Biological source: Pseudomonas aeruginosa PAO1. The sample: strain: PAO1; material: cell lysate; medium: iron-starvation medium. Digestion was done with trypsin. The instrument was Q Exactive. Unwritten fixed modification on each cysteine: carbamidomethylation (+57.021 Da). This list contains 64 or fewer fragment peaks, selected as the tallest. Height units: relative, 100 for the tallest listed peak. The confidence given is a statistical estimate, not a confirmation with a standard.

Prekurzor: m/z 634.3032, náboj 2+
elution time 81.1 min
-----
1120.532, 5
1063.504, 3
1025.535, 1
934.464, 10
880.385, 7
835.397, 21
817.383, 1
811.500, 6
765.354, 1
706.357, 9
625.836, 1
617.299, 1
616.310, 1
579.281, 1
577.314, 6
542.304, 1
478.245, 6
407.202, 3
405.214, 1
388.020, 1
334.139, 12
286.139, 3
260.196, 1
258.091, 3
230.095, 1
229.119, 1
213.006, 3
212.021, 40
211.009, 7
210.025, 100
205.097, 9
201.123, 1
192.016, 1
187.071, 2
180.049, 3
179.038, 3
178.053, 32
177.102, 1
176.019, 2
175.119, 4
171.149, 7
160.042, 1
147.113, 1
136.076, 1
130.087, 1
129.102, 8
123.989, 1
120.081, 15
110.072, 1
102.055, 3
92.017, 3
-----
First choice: FGEVEEVAMTR - 0.99
Mods: none; Elemental formula: C54H86N14O19S; Monoisotopic mass: 1266.5914 Da; Precursor error: +0.3 ppm; Bonds covered: 9 of 10; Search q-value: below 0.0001; From protein: Dihydrolipoyllysine-residue acetyltransferase component of pyruvate dehydrogenase complex (aceF, Q59638); Position in protein: 316-326; Taxon: Pseudomonas aeruginosa; Residues whose order the peaks leave open: M9-T10
Peak identities: 835.397 (y7); 120.081 (imm. F); 334.139 (b3); 934.464 (y8); 205.097 (b2); 706.357 (y6); 478.245 (y4); 577.314 (y5); 1120.532 (y10); 175.119 (y1); 102.055 (imm. E); 407.202 (y3); 286.139 (internal GEV); 1063.504 (y9); 177.102 (a2); 817.383 (y7-18)